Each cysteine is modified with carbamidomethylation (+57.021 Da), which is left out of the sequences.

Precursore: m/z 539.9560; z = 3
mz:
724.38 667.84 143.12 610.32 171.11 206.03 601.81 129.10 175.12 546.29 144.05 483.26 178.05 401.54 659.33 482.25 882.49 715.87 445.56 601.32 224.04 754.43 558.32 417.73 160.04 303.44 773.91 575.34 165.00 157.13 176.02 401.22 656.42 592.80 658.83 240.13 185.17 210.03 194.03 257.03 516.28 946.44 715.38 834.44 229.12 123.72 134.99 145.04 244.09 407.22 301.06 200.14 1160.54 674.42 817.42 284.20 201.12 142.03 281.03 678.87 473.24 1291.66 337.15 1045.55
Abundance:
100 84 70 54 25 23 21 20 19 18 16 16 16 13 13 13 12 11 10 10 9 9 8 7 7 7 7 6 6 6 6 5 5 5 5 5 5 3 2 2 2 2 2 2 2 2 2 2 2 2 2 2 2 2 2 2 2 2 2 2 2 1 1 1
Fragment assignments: 724.38 y11++ | 667.84 y10++ | 143.12 a2 | 610.32 y9++ | 171.11 b2 | 601.81 y9-NH3++ | 175.12 y1 | 546.29 y8++ | 483.26 y11+++ | 659.33 y10-NH3++ | 482.25 y7++ | 715.87 y11-NH3++ | 445.56 y10+++ | 601.32 y9-H2O++ | 558.32 y4-NH3 | 417.73 y6++ | 773.91 y12++ | 575.34 y4 | 658.83 y10-H2O++ | 715.38 y11-H2O++ | 834.44 y6 | 229.12 internal ID | 244.09 internal DQ | 674.42 y5 | 817.42 y6-NH3 | 284.20 b3 | 201.12 internal ID-CO | 473.24 y7-H2O++
Candidate: AVIDQKECVPFRR
Estimated probability: 0.99
Mods: only the fixed ones
Calculated monoisotopic mass: 1616.8457 Da
Share of listed intensity explained: 71%
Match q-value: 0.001
Protein: Large ribosomal subunit protein uL22 (Dvir\GJ16610, B4M6M3)

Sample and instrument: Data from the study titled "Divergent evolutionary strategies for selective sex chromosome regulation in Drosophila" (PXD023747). Sampled organism(s): Drosophila virilis. Recorded for this sample: treatment: FLAG-only control pull-down; extract: anti-FLAG affinity purification, on-bead tryptic digest. The protein sample was treated with trypsin for digestion. The fragmentation method was HCD, and the measurements were made on Q Exactive HF.